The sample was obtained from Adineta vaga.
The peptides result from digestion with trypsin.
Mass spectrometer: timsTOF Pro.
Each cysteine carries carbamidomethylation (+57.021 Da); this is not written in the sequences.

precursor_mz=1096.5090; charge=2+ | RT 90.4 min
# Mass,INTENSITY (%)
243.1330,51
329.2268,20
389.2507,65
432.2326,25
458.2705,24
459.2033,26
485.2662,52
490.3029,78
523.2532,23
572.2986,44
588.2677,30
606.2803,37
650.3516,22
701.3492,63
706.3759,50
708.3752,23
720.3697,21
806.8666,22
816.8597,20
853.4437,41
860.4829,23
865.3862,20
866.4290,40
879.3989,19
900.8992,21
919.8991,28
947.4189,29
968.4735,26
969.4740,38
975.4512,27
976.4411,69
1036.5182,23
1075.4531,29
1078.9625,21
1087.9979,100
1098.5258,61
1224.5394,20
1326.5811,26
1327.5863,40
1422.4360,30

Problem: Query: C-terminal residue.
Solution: The residue is arginine (R).

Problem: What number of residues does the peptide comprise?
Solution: Residue count: 18.

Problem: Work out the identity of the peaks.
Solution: y3 +LTR (389.2507), y4 +T (490.3029), y6 +SE (706.3759), y7 +F (853.4437), y8 +D (968.4735), y10++ +NE (606.2803), y11 +D (1326.5811), y16++ (975.4512), b2 +IE (243.1330), b4 +IE (485.2662), b5 +S (572.2986), b7 +FF (866.4290), b10 +DNE (1224.5394), b6-H2O (701.3492), prec-NH3++ (1087.9979), y11 iso1 (1327.5863)

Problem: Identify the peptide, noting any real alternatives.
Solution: IEIESFFDNEDFSETLTR
Estimated probability: 0.99

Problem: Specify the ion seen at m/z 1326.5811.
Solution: Peak m/z 1326.5811 -> y11: the last 11 residues (DNEDFSETLTR), charge 1+.

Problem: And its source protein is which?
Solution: Endoplasmic reticulum chaperone BIP (EDS130_LOCUS30313, A0A815D9H1, Adineta ricciae), residues 295 to 312 (shared; other genes: 14).

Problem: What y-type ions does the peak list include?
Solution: y3, y4, y6, y7, y8, y10, y11 and y16.